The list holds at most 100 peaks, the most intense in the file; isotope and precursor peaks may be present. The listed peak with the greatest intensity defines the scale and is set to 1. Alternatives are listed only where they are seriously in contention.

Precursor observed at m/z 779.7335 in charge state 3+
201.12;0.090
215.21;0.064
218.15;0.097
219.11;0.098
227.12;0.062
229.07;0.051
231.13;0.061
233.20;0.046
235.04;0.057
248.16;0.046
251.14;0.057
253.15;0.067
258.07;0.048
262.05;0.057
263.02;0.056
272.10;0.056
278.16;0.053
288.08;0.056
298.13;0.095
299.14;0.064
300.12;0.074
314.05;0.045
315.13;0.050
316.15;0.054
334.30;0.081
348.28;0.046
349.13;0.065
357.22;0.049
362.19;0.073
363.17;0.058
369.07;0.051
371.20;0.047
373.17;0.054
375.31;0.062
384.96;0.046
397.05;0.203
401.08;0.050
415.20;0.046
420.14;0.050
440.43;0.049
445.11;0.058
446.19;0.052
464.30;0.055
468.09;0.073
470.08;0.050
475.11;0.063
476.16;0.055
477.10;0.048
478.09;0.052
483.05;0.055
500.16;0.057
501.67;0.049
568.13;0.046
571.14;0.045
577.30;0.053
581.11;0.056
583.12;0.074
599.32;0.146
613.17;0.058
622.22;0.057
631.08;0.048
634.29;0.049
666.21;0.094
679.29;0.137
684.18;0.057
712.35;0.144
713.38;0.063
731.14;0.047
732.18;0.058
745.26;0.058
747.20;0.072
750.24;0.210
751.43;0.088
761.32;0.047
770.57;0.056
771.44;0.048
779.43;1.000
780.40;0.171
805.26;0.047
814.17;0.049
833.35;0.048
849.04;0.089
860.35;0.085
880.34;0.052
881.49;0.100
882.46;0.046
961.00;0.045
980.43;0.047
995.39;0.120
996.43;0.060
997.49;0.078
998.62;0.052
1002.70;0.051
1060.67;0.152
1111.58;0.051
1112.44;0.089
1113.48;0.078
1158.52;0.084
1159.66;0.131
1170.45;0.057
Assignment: IALEEGVPAIDAYNMASFNIAK
Assignment confidence: firm
PTMs: none | Bond coverage: 12 of 21 | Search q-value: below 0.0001 | Source protein: Putative adenine deaminase YerA (yerA, O34909) | Neutral mass: 2336.179 Da | Stretches of unproven order: A2-L3, E4-G6, P8-A9, I10-A12, S17-F18, N19-I20, A21-K22
Labelled peaks:
- y2, 218.15
- b3, 298.13
- y4, 445.11
- b6, 613.17
- y6, 679.29
- b7, 712.35
- b7 iso1, 713.38
- y7, 750.24
- y7 iso1, 751.43
- b9, 880.34
- y8, 881.49
- y8 iso1, 882.46
- y9, 995.39
- y9 iso1, 996.43
- b20^2+, 1060.67
- y21^2+, 1112.44
- y10, 1158.52

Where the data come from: Species sampled: Bacillus subtilis subsp. subtilis NCIB 3610 = ATCC 6051 = DSM 10. Conditions of this sample: strain: NCIB 3610; material: pellicle biofilm cells; time: 32 h. The peptides come from proteins digested with trypsin. Fragmentation by HCD. Fragment tolerance: 0.5 m/z.